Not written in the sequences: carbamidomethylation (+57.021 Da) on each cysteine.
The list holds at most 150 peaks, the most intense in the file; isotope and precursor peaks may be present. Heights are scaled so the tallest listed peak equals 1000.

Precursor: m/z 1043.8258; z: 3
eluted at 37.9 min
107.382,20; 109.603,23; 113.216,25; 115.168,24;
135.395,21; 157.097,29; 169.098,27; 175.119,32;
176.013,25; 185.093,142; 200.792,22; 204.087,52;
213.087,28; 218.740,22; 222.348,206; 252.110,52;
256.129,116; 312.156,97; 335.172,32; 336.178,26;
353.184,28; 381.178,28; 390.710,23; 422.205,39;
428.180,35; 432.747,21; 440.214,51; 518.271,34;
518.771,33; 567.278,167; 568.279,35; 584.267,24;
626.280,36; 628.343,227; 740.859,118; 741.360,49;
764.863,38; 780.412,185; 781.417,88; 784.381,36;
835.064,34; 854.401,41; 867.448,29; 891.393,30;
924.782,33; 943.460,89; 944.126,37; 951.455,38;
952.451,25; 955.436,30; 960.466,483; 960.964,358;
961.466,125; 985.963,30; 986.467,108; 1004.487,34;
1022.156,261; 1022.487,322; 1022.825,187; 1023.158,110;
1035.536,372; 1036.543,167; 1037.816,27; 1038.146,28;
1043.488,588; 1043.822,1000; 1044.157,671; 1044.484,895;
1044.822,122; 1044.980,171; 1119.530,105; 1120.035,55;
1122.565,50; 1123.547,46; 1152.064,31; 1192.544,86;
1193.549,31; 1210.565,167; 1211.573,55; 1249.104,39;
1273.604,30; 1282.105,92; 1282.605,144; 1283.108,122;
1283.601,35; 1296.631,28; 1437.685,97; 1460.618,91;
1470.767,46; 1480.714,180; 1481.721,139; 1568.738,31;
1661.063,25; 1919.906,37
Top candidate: SPAPDVPADTTASPPSASPSSSSPASPAAAGHTR
Estimated confidence: 90%
Modified residues: none
Monoisotopic mass: 3128.4647 Da
Precursor mass error: -2.9 ppm
Cleavages seen: 14 of 33
Protein: Microtubule-associated serine/threonine-protein kinase 3 (MAST3, O60307)
Position in protein: 1124-1157
Observed mass: 3128.456 Da
Order not shown by the fragments: S1-P2, D5-V6, P7-T10, T11-S13, P14-A17, P19-S20, P24-A25, P27-T33
Identified fragments: y1 175.119, y8 780.412, y8++ 390.710, y9 867.448, y11 1035.536, y11++ 518.271, y12 1122.565, y14 1296.631, y16 1480.714, y16++ 740.859, y17++ 784.381, y21 1919.906, y21++ 960.466, y28++ 1282.105, y31++ 1437.685, b2 185.093, b3 256.129, b4 353.184, b6 567.278, b10 951.455, b13 1210.565, y19-H2O++ 854.401, y28-NH3++ 1273.604, b4-H2O 335.172, b13-H2O 1192.544, a2 157.097, parent-H2O+++ 1037.816, internal-PA 169.098, internal-PD 213.087, internal-PDV 312.156, internal-PAPD 381.178, internal-PPSAS 440.214, y11++ isotope 518.771, b6 isotope 568.279, y16++ isotope 741.360, y8 isotope 781.417, b10 isotope 952.451, y21++ isotope 960.964, y21++ 2nd isotope 961.466, y11 isotope 1036.543, parent-H2O+++ isotope 1038.146, b13-H2O isotope 1193.549, b13 isotope 1211.573, y28++ isotope 1282.605, y28++ 2nd isotope 1283.108, y28++ 3rd isotope 1283.601, y16 isotope 1481.721

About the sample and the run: The sample originates from Homo sapiens. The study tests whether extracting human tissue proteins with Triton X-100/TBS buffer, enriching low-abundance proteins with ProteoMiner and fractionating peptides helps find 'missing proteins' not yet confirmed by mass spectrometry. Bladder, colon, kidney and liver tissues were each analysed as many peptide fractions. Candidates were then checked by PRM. Sample conditions: material: bladder tissue; method: LC-MS/MS, Q Exactive HF. Protein cleavage by trypsin. The method of fragmentation was HCD.